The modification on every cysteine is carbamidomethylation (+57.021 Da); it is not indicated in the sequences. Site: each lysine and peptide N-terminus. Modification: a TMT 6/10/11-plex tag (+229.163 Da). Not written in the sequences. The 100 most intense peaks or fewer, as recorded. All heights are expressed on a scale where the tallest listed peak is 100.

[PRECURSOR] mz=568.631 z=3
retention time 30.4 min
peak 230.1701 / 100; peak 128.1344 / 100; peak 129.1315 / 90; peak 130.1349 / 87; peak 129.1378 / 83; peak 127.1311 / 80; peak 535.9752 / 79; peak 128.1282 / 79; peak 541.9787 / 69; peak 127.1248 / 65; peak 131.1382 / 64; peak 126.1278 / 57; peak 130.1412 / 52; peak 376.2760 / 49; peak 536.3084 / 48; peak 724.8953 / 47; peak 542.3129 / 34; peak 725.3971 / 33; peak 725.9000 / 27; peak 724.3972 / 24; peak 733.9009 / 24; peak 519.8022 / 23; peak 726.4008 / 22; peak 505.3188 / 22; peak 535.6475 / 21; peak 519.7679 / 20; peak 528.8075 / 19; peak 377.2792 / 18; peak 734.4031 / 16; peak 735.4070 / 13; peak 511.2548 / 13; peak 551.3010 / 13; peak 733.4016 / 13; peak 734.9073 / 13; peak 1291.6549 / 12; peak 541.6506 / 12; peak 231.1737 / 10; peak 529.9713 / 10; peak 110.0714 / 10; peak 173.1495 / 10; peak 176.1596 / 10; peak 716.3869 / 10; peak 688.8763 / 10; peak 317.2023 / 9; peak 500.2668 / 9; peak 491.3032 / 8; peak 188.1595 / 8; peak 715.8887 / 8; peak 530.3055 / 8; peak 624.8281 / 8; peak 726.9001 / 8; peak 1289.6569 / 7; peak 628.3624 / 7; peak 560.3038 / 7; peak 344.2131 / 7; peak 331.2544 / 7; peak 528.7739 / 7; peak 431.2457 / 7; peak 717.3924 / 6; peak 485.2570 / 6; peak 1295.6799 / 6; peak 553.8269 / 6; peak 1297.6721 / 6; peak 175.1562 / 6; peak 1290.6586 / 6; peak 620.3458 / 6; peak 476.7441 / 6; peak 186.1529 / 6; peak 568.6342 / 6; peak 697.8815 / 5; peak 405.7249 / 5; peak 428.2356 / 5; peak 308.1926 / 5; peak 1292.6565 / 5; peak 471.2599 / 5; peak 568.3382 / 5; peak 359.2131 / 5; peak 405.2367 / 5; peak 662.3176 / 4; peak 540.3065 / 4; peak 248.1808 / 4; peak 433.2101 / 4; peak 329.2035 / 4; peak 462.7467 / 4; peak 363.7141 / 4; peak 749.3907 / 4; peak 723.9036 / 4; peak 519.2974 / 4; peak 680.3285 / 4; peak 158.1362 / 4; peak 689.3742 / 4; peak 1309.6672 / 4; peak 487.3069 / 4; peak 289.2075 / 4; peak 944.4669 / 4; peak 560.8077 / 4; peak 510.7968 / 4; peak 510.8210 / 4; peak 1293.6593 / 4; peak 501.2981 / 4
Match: SNS[+79.9663]KEDEK [99%]
PTMs: phosphorylation on S3
Elemental formula: C60[13C]12H122N14[15N]3O27P
Calculated mass: 1702.8747 Da
Intensity explained: 60%
Protein: Replication factor C subunit 1 (PF3D7_0219600, O96271)
Residues: 116-123
Labelled peaks: 126.1278 [reporter ion] | 127.1248 [reporter ion] | 127.1311 [reporter ion] | 128.1282 [reporter ion] | 128.1344 [reporter ion] | 129.1315 [reporter ion] | 129.1378 [reporter ion] | 130.1349 [reporter ion] | 130.1412 [reporter ion] | 131.1382 [reporter ion] | 230.1701 [tag ion] | 231.1737 [tag ion iso1] | 289.2075 [a(1)] | 317.2023 [b(1)] | 376.2760 [y(1)] | 377.2792 [y(1) iso1] | 431.2457 [b(2)] | 487.3069 [y(2)-H2O] | 500.2668 [b(3)-H3PO4] | 505.3188 [y(2)] | 535.9752 [parent-H3PO4^3+] | 536.3084 [parent-H3PO4^3+ iso1] | 551.3010 [b(6)-H3PO4^2+] | 553.8269 [y(5)^2+] | 568.6342 [parent^3+] | 620.3458 [y(3)] | 749.3907 [y(4)]

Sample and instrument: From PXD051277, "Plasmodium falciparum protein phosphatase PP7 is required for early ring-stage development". The sample was prepared from Plasmodium falciparum 3D7. The enzyme used for digestion was trypsin. Fragmentation by HCD; spectra measured on Orbitrap Eclipse.